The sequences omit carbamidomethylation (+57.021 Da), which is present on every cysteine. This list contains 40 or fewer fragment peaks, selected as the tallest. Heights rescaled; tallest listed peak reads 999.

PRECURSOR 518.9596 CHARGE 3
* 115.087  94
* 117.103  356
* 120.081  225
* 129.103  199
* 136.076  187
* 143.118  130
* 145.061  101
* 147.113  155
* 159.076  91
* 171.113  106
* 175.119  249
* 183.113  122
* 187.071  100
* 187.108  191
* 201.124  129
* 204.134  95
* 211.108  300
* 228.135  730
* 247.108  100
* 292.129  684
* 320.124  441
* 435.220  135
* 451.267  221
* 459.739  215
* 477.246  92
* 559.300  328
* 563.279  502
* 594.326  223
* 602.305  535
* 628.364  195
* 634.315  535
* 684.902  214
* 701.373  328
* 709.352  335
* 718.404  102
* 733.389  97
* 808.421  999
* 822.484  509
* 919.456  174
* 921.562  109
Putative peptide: ADIGRPVLVAGASGSGK (prob. 99%)
Modified residues: none | Elemental formula: C66H115N21O22 | Calculated mass: 1553.8526 Da | Share of listed intensity explained: 35% | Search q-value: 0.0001
Labelled peaks:
* 115.087  94 "unknown"
* 117.103  356 "unknown"
* 120.081  225 "unknown"
* 129.103  199 "y1-H2O"
* 136.076  187 "unknown"
* 143.118  130 "unknown"
* 145.061  101 "unknown"
* 147.113  155 "y1"
* 159.076  91 "a2"
* 171.113  106 "unknown"
* 175.119  249 "unknown"
* 183.113  122 "unknown"
* 187.071  100 "b2"
* 187.108  191 "y2-NH3"
* 201.124  129 "unknown"
* 204.134  95 "y2"
* 211.108  300 "unknown"
* 228.135  730 "int. VAG"
* 247.108  100 "unknown"
* 292.129  684 "unknown"
* 320.124  441 "unknown"
* 435.220  135 "y5"
* 451.267  221 "unknown"
* 459.739  215 "unknown"
* 477.246  92 "unknown"
* 559.300  328 "unknown"
* 563.279  502 "y7"
* 594.326  223 "unknown"
* 602.305  535 "unknown"
* 628.364  195 "y14 2+"
* 634.315  535 "y8"
* 684.902  214 "y15 2+"
* 701.373  328 "unknown"
* 709.352  335 "unknown"
* 718.404  102 "unknown"
* 733.389  97 "y9"
* 808.421  999 "unknown"
* 822.484  509 "b8"
* 919.456  174 "unknown"
* 921.562  109 "unknown"

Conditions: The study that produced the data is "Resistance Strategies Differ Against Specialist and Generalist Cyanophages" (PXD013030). Conditions of this sample: organism: Synechococcus; treatment: cyanophage infection. Digestion protease: trypsin. Spectra were acquired by HCD fragmentation; the instrument was Q Exactive.